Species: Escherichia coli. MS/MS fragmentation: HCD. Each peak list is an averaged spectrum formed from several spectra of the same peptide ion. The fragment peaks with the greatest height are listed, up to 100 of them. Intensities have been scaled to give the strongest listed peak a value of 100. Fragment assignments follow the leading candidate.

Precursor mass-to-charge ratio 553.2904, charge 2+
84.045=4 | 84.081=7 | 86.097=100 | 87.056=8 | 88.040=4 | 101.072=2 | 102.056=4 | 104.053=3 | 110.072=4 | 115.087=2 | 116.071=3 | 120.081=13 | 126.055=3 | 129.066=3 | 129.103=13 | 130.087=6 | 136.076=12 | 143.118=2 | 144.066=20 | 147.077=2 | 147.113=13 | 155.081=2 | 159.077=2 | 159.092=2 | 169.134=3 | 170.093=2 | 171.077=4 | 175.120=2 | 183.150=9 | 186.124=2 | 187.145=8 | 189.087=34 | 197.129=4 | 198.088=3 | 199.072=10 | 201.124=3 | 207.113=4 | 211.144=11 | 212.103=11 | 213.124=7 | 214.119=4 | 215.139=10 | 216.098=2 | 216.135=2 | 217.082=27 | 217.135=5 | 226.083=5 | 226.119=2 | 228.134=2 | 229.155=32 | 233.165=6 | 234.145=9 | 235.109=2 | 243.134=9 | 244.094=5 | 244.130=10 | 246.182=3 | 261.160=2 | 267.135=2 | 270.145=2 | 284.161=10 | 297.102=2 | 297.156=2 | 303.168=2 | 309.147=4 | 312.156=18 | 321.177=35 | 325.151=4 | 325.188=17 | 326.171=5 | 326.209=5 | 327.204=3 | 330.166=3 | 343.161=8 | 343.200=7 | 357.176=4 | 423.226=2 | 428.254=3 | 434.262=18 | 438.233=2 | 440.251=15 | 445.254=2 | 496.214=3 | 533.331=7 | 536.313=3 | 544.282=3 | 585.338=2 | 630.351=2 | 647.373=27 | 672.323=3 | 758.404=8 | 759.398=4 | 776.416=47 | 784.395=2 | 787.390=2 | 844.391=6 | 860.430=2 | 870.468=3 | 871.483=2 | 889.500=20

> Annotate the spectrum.
147.113 y1, 234.145 y2, 321.177 y3, 434.262 y4, 533.331 y5, 647.373 y6, 776.416 y7, 889.500 y8, 445.254 y8 2+, 217.082 b2, 330.166 b3, 672.323 b6, 129.103 y1-H2O, 130.087 y1-NH3, 216.135 y2-H2O, 303.168 y3-H2O, 630.351 y6-NH3, 758.404 y7-H2O, 871.483 y8-H2O, 199.072 b2-H2O, 312.156 b3-H2O, 88.040 a1, 189.087 a2, 544.282 p-H2O 2+, 186.124 internal NV-CO, 187.145 internal TI-CO, 197.129 internal TI-H2O, 201.124 internal IS, 214.119 internal NV, 215.139 internal TI, 216.098 internal EN-CO, 226.083 internal EN-H2O, 243.134 internal IE, 244.094 internal EN, 325.151 internal ENV-H2O, 327.204 internal NVI, 343.161 internal ENV, 357.176 internal IEN, 84.045 immonium E-H2O, 84.081 immonium K-NH3, 86.097 immonium L/I, 87.056 immonium N, 102.056 immonium E, 759.398 y7-H2O 13C

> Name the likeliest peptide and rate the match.
  DTIENVISSK: near certain, 99%

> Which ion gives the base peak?
The m/z 86.097 peak is immonium L/I, meaning the immonium ion of leucine or isoleucine.

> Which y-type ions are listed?
y1, y2, y3, y4, y5, y6, y7 and y8.

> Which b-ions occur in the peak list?
b2, b3 and b6.

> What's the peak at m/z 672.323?
m/z 672.323 is labelled b6, which refers to the first 6 residues (DTIENV), charge 1+.